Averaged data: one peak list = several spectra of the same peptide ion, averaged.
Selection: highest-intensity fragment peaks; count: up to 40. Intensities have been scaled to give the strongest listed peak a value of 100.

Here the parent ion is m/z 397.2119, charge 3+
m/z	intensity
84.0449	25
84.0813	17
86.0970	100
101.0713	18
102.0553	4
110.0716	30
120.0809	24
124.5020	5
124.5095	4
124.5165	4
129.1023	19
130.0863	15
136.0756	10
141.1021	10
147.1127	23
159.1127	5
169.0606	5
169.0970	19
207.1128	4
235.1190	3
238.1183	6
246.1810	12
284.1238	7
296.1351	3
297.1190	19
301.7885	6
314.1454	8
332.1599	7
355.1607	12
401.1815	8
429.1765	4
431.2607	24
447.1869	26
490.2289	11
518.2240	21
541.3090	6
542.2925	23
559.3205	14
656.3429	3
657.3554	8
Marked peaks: Imm-Q-NH3 (84.0449) | Imm-K-NH3 (84.0813) | Imm-L/I (86.0970) | Imm-Q (101.0713) | y_1-H2O (129.1023) | y_1-NH3 (130.0863) | Imm-Y (136.0756) | a_2 (141.1021) | y_1 (147.1127) | b_2 (169.0970) | y_2 (246.1810) | internal-QGQ (314.1454) | b_3 (332.1599) | b_4-H2O (429.1765) | y_4 (431.2607) | b_4 (447.1869) | a_5 (490.2289) | b_5 (518.2240) | y_5-NH3 (542.2925) | y_5 (559.3205)
Candidates, best first:
1) PAYDALQGQVK	confident, 99%
Calculated mass: 1188.6139 Da; Intensity explained: 71%; Bond coverage: 8 of 10; Source protein: 5-methyltetrahydropteroyltriglutamate--homocysteine methyltransferase (metE, P25665); Residues: 227-237; Organism: Escherichia coli; Stretches of unproven order: P1-A2, G8-Q9

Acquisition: The material is from Escherichia coli. Dissociation method: HCD.